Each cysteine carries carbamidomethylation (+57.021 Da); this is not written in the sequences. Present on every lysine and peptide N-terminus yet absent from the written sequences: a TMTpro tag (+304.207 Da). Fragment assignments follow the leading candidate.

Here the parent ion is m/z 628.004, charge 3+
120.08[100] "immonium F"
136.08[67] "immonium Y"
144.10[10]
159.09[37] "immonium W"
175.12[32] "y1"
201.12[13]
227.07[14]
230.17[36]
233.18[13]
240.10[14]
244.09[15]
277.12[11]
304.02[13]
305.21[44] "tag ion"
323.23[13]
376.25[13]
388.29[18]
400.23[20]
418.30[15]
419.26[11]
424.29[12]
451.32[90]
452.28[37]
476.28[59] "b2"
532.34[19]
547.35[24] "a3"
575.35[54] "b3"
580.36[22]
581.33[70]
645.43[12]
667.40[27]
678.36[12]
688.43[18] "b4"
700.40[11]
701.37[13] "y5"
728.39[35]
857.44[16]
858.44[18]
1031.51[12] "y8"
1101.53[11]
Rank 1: GNVLYGSWFEHIR, probability 0.99
Calculated mass: 1880.9858 Da
Backbone bonds with an ion: 6 of 12
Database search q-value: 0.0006
Observed mass: 1880.990 Da
Order taken from the database: G1-N2, G6-W8, F9-I12

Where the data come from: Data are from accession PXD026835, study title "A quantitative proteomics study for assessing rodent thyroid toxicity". Sample organism: Rattus norvegicus. Male Wistar rats were fed the direct thyroid toxicant propylthiouracil or the indirect toxicant phenytoin at two doses for 2 or 4 weeks, or 4 weeks plus 2 weeks recovery, with vehicle-diet controls, to study thyroid toxicity by multi-omics. Liver and thyroid proteomes were measured in TMTpro 16-plex mixes, each combining treatment groups, controls and a pooled reference. The runs here are the two fractions of one liver TMT mix. Sample conditions: strain: Wistar (RjHan:WI), male; material: liver; fraction: 1. The proteins underwent trypsin digestion. The peptide ions were fragmented by HCD; the mass spectrometer was Q Exactive HF.